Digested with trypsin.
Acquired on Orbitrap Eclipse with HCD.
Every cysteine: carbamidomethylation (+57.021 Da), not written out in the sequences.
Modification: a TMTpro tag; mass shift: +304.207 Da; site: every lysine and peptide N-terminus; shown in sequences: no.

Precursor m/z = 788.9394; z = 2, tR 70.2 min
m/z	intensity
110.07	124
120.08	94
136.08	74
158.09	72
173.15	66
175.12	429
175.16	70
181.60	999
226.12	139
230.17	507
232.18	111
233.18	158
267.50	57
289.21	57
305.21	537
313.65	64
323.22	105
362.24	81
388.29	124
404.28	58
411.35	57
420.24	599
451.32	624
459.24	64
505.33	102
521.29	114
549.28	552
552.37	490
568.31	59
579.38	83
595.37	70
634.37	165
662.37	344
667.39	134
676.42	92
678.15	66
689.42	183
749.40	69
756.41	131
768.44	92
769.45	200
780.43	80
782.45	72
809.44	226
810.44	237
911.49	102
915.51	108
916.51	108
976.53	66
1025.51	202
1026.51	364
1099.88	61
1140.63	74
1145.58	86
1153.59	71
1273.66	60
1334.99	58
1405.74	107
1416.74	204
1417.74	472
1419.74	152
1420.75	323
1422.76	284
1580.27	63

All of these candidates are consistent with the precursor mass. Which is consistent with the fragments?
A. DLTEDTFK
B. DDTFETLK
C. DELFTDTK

Best fit: C

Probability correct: 0.99
Peak annotations:
y1 451.32
b1 420.24
b2 549.28
whole tag 305.21
y2 552.37
b3 662.37
b4 M+1 810.44
b4 809.44
b6 1025.51
a3 634.37
y3 667.39
a2 521.29
y5 M+1 916.51
y5 915.51
imm(F) 120.08
y4 768.44